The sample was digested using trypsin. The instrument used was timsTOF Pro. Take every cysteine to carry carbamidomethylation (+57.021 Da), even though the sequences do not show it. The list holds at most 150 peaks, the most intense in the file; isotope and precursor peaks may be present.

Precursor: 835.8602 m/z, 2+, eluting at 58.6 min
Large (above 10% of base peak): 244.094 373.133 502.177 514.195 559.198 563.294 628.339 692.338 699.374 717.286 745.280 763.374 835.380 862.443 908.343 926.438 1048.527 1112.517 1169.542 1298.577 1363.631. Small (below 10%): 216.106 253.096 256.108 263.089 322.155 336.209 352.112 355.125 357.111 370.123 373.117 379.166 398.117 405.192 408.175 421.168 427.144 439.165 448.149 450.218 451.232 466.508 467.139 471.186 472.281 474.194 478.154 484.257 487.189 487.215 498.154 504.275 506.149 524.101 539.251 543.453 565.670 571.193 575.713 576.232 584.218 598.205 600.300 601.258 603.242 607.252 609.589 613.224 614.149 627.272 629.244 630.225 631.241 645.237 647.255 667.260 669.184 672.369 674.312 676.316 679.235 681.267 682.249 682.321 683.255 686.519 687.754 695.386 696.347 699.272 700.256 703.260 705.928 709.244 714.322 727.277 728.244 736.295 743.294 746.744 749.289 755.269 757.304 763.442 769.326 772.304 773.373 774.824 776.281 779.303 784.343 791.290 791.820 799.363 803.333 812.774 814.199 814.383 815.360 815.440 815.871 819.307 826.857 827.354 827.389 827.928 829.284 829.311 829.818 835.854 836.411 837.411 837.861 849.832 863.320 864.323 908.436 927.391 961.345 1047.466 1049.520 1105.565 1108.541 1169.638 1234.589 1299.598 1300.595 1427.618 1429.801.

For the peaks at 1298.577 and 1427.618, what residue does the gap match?
Between the peaks lies a gap of 129.041, matching glutamate (E), for which the residue mass is 129.043.

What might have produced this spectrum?
NEEEGWYAELGAM[+15.9949]R
Probability: 99%

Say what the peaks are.
y2 (322.155); y4 (450.218); y5 (563.294); y6 (692.338); y7 (763.374); y8 (926.438); y9 (1112.517); y10 (1169.542); y11 (1298.577); y12 (1427.618); y12++ (714.322); b2 (244.094); b3 (373.133); b4 (502.177); b5 (559.198); b6 (745.280); b7 (908.343); y6-CH4SO (628.339); y7-CH4SO (699.374); y8-CH4SO (862.443); y8-H2O (908.436); y11-CH4SO (1234.589); y12-CH4SO (1363.631); y12-CH4SO++ (682.321); b3-H2O (355.125); b6-H2O (727.277); b6-NH3 (728.244); a6 (717.286); prec-H2O++ (826.857); prec++ (835.854); prec-H2O++ isotope (827.354)

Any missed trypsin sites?
Missed sites: 0.

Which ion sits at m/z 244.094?
The identity of the m/z 244.094 peak is b2: the first 2 residues (NE), charge 1+.